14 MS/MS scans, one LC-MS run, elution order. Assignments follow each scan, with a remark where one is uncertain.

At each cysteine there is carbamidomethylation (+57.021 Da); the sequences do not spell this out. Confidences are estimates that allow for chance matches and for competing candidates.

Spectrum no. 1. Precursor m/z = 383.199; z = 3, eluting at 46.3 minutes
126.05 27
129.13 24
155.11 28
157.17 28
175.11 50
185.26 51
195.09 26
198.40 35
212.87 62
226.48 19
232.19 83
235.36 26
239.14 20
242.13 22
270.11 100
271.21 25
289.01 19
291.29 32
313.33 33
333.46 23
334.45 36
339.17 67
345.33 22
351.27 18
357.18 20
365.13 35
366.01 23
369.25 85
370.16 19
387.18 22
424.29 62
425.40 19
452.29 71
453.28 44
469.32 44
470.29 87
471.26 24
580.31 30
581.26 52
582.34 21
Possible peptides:
* RIS[+79.9663]LQTHGR	low
* RISLQT[+79.9663]HGR	low
Too few site-determining ions to place the modification firmly.
Neutral mass: 1146.575 Da
Explained peaks for the leading candidate: y_4 (470.29) | y_3 (369.25) | y_2 (232.19) | y_3^2+ (185.26) | y_1 (175.11) | y_1-H2O (157.17) | y_4 isotope (471.26) | a_1 (129.13) | y_3 isotope (370.16)

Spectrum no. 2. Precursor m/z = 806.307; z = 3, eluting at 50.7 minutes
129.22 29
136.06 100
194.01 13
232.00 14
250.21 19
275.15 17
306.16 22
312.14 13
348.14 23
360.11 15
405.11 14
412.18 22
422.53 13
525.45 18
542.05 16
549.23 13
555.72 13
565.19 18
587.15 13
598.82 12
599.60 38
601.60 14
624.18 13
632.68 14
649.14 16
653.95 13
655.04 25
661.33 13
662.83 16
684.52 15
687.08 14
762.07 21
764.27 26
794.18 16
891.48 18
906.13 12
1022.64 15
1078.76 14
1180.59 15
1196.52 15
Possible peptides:
* KEFDEDEDDGYDS[+79.9663]NEHHQK	fairly high
Neutral mass: 2415.899 Da
Explained peaks: immonium Y (136.06) | b_6 (764.27) | y_3 (412.18) | y_2 (275.15) | b_5 (649.14) | y_10-H3PO4 (1196.52) | b_3 (405.11) | y_5-NH3 (661.33) | y_4 (549.23) | y_10-H3PO4^2+ (598.82)

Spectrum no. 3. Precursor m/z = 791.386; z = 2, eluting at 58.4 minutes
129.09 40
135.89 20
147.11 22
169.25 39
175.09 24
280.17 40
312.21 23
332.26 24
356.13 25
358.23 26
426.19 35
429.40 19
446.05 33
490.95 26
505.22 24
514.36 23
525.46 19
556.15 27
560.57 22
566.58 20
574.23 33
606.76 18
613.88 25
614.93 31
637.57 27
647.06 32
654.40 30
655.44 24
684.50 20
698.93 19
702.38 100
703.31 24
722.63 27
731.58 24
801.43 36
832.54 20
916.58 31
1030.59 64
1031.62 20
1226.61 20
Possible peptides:
* SST[+79.9663]PVNDVPTTAGKK	fairly high
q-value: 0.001; Neutral mass: 1580.757 Da
Explained peaks: y_7 (702.38) | y_10 (1030.59) | y_1-H2O (129.09) | y_8 (801.43) | y_9 (916.58) | b_3 (356.13) | y_12^2+ (613.88) | b_2 (175.09) | y_3 (332.26) | y_7 isotope (703.31) | y_1 or a_2 (147.11) | y_10 isotope (1031.62) | y_12 (1226.61) | y_7-H2O (684.50) | y_14-H3PO4^2+ (698.93)

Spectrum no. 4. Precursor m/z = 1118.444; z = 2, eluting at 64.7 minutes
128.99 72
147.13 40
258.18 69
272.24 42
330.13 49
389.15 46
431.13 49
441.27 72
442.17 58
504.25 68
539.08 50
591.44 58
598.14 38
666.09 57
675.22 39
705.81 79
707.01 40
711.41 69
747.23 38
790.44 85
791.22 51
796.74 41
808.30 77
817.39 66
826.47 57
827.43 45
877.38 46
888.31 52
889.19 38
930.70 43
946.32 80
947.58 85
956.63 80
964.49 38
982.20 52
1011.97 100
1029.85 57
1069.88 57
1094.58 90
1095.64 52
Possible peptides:
* TRS[+79.9663]NPHDSS[+79.9663]PSYQDDLEK	very low
* T[+79.9663]RSNPHDSS[+79.9663]PSYQDDLEK	very low
* TRSNPHDS[+79.9663]S[+79.9663]PSYQDDLEK	very low
Too few site-determining ions to place the modification firmly.
Neutral mass: 2234.873 Da
Explained peaks for the leading candidate: y_9 (1094.58) | b_7-H3PO4 (790.44) | b_4-H3PO4 (441.27) | b_2 (258.18) | y_4 (504.25) | precursor-H3PO4^2+ (1069.88) | y_9 isotope (1095.64) | b_7 (888.31) | b_4 (539.08) | y_3 (389.15) | b_8-H3PO4 (877.38) | y_1 (147.13) | b_6-H3PO4 or y_11^2+ (675.22) | y_6 (747.23)

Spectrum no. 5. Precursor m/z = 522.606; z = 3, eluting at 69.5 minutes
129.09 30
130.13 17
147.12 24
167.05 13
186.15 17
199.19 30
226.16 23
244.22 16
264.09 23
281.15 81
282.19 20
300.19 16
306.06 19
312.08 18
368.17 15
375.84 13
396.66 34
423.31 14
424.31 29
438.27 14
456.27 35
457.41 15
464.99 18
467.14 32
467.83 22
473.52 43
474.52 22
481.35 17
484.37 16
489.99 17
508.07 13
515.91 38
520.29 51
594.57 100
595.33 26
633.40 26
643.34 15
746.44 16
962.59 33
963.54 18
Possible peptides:
* S[+79.9663]PNPQSLARPPPPK	high
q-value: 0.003; Neutral mass: 1564.796 Da
Explained peaks: y_11^2+ (594.57) | b_3-H3PO4 (281.15) | b_10-H3PO4^2+ (515.91) | y_11^3+ (396.66) | y_9 (962.59) | y_13^3+ or b_9-H3PO4^2+ (467.14) | y_1-H2O (129.09) | y_1 (147.12) | y_2-H2O (226.16) | y_9 isotope (963.54) | precursor-H3PO4^3+ (489.99) | y_2 (244.22) | b_2-H3PO4 (167.05)

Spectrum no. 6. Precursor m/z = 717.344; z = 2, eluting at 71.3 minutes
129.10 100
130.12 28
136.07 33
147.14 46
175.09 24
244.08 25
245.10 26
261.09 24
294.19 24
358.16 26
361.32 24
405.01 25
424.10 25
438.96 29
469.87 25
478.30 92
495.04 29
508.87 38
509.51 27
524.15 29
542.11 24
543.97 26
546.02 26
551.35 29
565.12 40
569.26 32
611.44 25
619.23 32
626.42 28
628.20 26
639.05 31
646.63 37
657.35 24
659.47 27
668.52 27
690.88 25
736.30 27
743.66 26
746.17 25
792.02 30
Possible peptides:
* KAS[+79.9663]SSTSNLPSFK	very low
* KASS[+79.9663]STSNLPSFK	very low
* KASSS[+79.9663]TSNLPSFK	very low
* KASSSTS[+79.9663]NLPSFK	very low
Too few site-determining ions to place the modification firmly.
Neutral mass: 1432.673 Da
Explained peaks for the leading candidate: y_1-H2O (129.10) | y_4 (478.30) | y_1 (147.14) | b_5-NH3 (524.15) | precursor-H3PO4^2+ (668.52) | y_2 (294.19)

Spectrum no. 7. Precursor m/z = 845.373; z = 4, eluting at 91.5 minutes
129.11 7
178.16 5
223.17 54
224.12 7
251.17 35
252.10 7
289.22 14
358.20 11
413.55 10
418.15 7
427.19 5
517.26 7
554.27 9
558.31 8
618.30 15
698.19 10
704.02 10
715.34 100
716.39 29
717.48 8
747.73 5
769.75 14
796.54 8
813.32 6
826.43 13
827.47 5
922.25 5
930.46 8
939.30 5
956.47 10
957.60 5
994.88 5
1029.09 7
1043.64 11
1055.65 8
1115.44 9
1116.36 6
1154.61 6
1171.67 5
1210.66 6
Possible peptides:
* HISTDFS[+79.9663]DDDLEKEEHNDQSLQPTVENR	medium
* HIS[+79.9663]TDFSDDDLEKEEHNDQSLQPTVENR	very low
* HIST[+79.9663]DFSDDDLEKEEHNDQSLQPTVENR	very low
Too few site-determining ions to place the modification firmly.
Neutral mass: 3377.463 Da
Explained peaks for the leading candidate: y_6 (715.34) | a_2 (223.17) | b_2 (251.17) | y_6 isotope (716.39) | y_5 (618.30) | y_13^2+ (769.75) | y_2 (289.22) | y_7-NH3 (826.43) | y_6^2+ (358.20) | y_9 (1043.64) | b_18-H3PO4^3+ (704.02) | y_8 (956.47) | b_10-H3PO4 (1115.44) | b_5 (554.27) | b_10-H3PO4^2+ (558.31) | b_18-H3PO4^2+ (1055.65) | y_3 (418.15) | y_4 (517.26) | b_21-H3PO4^3+ (813.32) | b_10-H3PO4 isotope (1116.36) | y_10-NH3 (1154.61) | y_8 isotope (957.60) | y_7-NH3 isotope (827.47) | b_24-H3PO4^3+ (922.25) | y_10 (1171.67)

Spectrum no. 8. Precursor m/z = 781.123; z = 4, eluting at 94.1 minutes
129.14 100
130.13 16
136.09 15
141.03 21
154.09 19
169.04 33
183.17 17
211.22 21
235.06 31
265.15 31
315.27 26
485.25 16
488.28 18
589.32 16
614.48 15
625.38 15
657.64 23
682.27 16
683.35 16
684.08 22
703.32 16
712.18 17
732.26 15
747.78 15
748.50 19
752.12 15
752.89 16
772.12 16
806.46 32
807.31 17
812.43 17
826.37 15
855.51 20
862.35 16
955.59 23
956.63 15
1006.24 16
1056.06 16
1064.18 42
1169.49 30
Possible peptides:
* EYKPAPLTLAETHS[+79.9663]PNAS[+79.9663]VENSHTIVR	medium
* EYKPAPLT[+79.9663]LAETHSPNAS[+79.9663]VENSHTIVR	very low
* EYKPAPLTLAET[+79.9663]HSPNAS[+79.9663]VENSHTIVR	very low
Too few site-determining ions to place the modification firmly.
Neutral mass: 3120.463 Da
Explained peaks for the leading candidate: a_2 (265.15) | y_21-H3PO4^2+ (1169.49) | y_8 (955.59) | b_3^2+ (211.22) | y_15-H3PO4^2+ (855.51) | y_4 (488.28) | y_6 (712.18) | y_13-H3PO4^2+ (703.32) | b_5 (589.32) | y_18-H3PO4^2+ (1006.24) | immonium Y (136.09) | y_7 (826.37) | y_8 isotope (956.63) | y_5 (625.38)

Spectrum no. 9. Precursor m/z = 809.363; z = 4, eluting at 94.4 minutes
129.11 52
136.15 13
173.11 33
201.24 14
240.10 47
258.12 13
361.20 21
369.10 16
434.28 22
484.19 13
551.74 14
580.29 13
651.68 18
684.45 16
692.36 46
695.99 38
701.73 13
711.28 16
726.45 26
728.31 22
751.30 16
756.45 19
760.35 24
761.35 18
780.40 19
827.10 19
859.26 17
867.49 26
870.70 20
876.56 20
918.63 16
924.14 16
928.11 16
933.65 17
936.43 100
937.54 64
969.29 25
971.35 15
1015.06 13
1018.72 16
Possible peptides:
* EKEDEENDIT[+79.9663]NSHINRLT[+79.9663]PLYETSAR	low
* EKEDEENDITNS[+79.9663]HINRLT[+79.9663]PLYETSAR	low
Too few site-determining ions to place the modification firmly.
Neutral mass: 3233.423 Da
Explained peaks for the leading candidate: y_8 (936.43) | y_8 isotope (937.54) | b_2-H2O (240.10) | y_6 (726.45) | b_6 (760.35) | y_4 (434.28) | y_15-H3PO4^2+ (870.70) | y_14-H3PO4^2+ (827.10) | y_16^3+ (651.68) | b_8-H2O (971.35) | b_4-H2O (484.19) | immonium Y (136.15) | b_2 (258.12)

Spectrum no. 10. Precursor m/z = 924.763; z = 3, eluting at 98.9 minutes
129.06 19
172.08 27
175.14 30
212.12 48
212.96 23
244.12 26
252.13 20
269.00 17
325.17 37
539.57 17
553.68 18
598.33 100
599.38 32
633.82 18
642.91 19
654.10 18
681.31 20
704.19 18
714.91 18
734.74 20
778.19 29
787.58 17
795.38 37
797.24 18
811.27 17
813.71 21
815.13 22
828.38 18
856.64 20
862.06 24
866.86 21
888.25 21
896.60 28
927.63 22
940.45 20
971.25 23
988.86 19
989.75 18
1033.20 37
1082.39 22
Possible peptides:
* NGNPNIWSSAGNSNTDHLNT[+79.9663]PIVNR	medium
Neutral mass: 2771.267 Da
Explained peaks: y_5 (598.33) | y_19-H3PO4^2+ (1033.20) | y_7-H3PO4 (795.38) | y_5 isotope (599.38) | y_1 (175.14) | y_17-H3PO4^2+ (896.60) | b_2 (172.08) | y_19^2+ (1082.39) | y_15^2+ (866.86) | y_6-H3PO4 (681.31) | b_18^2+ (940.45) | b_3-NH3 (269.00)

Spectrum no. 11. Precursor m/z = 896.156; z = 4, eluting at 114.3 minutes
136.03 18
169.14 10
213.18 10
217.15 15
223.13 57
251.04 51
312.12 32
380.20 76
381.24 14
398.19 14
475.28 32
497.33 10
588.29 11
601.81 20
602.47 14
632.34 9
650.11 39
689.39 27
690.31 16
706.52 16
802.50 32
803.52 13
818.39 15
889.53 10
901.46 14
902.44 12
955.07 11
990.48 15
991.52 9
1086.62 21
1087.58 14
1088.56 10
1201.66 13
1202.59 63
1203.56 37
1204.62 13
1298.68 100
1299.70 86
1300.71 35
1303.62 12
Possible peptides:
* IGPFADAS[+79.9663]YKEGEVEPVDMYTPDTAADEEARK	very low
* IGPFADASY[+79.9663]KEGEVEPVDMYTPDTAADEEARK	very low
* IGPFADASYKEGEVEPVDMYT[+79.9663]PDTAADEEARK	very low
* IGPFADASYKEGEVEPVDMY[+79.9663]TPDTAADEEARK	very low
Too few site-determining ions to place the modification firmly.
Neutral mass: 3580.595 Da
Explained peaks for the leading candidate: y_11 (1202.59) | y_11 isotope (1203.56) | y_11^2+ (601.81) | immonium Y (136.03) | y_7 (818.39) | y_9 (990.48) | y_12 (1303.62) | y_17^2+ (955.07) | y_8 (889.53) | y_5 (632.34) | y_9 isotope (991.52)

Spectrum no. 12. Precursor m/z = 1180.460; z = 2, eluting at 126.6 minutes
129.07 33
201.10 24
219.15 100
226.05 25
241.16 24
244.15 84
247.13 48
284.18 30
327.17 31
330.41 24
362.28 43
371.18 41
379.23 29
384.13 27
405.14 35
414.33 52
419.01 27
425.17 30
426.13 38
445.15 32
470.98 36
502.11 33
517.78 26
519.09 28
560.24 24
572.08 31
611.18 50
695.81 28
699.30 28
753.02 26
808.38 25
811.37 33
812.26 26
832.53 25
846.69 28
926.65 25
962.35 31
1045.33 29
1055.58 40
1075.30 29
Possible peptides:
* FVDDGTMDT[+79.9663]DQEDSLVST[+79.9663]PK	low
* FVDDGT[+79.9663]MDTDQEDSLVST[+79.9663]PK	very low
Too few site-determining ions to place the modification firmly.
Neutral mass: 2358.905 Da
Explained peaks for the leading candidate: a_2 (219.15) | y_2 (244.15) | y_5 (611.18) | b_2 (247.13) | b_3 (362.28) | y_9 (1055.58) | y_7 (811.37) | y_1-H2O (129.07) | y_3-H3PO4 (327.17) | y_3 (425.17) | b_9-NH3 (1045.33) | y_2-H2O (226.05)

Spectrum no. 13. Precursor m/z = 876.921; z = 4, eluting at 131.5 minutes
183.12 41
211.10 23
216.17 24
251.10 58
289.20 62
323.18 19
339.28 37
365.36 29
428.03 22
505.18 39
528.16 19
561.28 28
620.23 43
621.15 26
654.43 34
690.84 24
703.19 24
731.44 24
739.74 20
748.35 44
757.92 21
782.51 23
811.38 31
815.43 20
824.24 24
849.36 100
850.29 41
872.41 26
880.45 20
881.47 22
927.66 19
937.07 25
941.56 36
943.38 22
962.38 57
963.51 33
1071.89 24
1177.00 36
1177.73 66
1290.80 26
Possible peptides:
* LHNPVSYS[+79.9663]PSNEPIQPSSSLLSQLTQDTDNR	medium
* LHNPVSYSPS[+79.9663]NEPIQPSSSLLSQLTQDTDNR	very low
* LHNPVS[+79.9663]YSPSNEPIQPSSSLLSQLTQDTDNR	very low
Too few site-determining ions to place the modification firmly.
Neutral mass: 3503.655 Da
Explained peaks for the leading candidate: y_7 (849.36) | y_2 (289.20) | b_2 (251.10) | y_8 (962.38) | y_6 (748.35) | y_5 (620.23) | y_7 isotope (850.29) | b_3^2+ (183.12) | y_4 (505.18) | b_12-H3PO4^2+ (654.43) | y_8 isotope (963.51) | b_7 (811.38) | b_5 (561.28) | y_11 (1290.80) | b_12^2+ or b_13-H3PO4^2+ (703.19) | y_16^2+ (881.47) | b_8-H3PO4 (880.45)

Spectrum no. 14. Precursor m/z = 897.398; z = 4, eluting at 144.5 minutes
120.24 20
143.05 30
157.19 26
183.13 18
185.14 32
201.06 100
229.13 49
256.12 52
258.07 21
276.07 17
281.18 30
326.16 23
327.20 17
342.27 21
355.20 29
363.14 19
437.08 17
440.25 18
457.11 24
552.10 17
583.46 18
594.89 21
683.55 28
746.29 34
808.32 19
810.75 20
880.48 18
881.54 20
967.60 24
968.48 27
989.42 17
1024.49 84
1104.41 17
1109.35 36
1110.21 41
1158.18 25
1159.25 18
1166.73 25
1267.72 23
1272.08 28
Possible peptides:
* DLLDFAGTNPLDGIDS[+79.9663]QDEGEDAERNSNIEEK	fairly high
Neutral mass: 3585.563 Da
Explained peaks: a_2 (201.06) | b_2 (229.13) | y_20-H3PO4^2+ (1109.35) | y_13^2+ (746.29) | y_22^2+ (1272.08) | y_21-H3PO4^2+ (1166.73) | y_20^2+ or y_31^3+ (1158.18) | b_4 (457.11) | b_3 (342.27) | y_2-H2O (258.07) | y_21^3+ or y_14^2+ (810.75) | immonium F (120.24) | y_2 (276.07) | y_8 (989.42)

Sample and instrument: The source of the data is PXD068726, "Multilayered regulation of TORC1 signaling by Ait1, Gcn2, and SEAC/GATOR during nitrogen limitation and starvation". Source organism: Saccharomyces cerevisiae. The enzyme used for digestion was trypsin. Mass spectrometer used: Orbitrap Fusion Lumos. Fragment masses are of low resolution, good to about 0.5 m/z.